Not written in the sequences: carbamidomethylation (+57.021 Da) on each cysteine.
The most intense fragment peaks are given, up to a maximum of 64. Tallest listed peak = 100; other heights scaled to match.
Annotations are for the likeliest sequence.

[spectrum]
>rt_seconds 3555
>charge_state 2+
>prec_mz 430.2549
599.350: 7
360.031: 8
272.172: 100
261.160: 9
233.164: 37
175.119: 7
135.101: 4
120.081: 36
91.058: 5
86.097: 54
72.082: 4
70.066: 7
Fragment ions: 70.066 imm(P), 72.082 imm(V), 86.097 imm(L/I), 120.081 imm(F), 175.119 y1, 233.164 a2, 261.160 b2, 272.172 y2, 599.350 y5
Assignment: LFLVDPR
Probability: 95%
PTMs: none
Formula: C41H66N10O10
Precursor mass error: -1.3 ppm
Intensity explained: 94%
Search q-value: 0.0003

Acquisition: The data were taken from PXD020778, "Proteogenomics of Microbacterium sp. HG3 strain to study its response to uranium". Sample: Microbacterium sp. Experimental condition: strain: HG3. For digestion, trypsin was used. Mass spectrometer used: Q Exactive HF.